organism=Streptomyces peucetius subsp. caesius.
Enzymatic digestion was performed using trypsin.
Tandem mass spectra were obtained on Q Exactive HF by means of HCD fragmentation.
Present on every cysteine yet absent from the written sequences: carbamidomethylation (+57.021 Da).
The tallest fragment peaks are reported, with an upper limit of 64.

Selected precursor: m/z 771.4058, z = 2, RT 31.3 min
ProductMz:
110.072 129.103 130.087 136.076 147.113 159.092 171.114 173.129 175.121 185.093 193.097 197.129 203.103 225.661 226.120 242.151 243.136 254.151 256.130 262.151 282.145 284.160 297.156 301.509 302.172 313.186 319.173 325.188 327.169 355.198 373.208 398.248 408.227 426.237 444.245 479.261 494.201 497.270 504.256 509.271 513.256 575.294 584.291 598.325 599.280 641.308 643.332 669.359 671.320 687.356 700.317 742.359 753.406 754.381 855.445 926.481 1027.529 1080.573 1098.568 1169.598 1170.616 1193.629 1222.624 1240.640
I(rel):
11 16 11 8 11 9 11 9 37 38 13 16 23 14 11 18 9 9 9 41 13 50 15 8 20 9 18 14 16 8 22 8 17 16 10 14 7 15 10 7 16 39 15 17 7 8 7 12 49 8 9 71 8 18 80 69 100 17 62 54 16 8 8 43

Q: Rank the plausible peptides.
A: {"TTVAAATALASAGHGSR": "99%"}

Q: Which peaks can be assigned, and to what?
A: 110.072: H immonium, 171.114: int VA, 175.121: y1+, 185.093: b2-H2O+, 203.103: b2+, 242.151: int VAA, 262.151: y2+, 284.160: b3-H2O+, 302.172: b3+, 313.186: int VAAA, 319.173: y3+, 355.198: b4-H2O+, 373.208: b4+, 426.237: b5-H2O+, 444.245: b5+, 497.270: b6-H2O+, 513.256: y5+, 584.291: y6+, 598.325: b7-H2O+, 669.359: b8-H2O+, 671.320: y7+, 742.359: y8+, 855.445: y9+, 926.481: y10+, 1027.529: y11+, 1098.568: y12+, 1169.598: y13+, 1222.624: y14-H2O+, 1240.640: y14+

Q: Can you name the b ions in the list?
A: b2, b3, b4 and b5.

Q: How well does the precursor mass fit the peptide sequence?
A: Expected m/z 771.4052; deviation +0.8 ppm.

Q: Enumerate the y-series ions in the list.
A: y1, y2, y3, y5, y6, y7, y8, y9, y10, y11, y12, y13 and y14.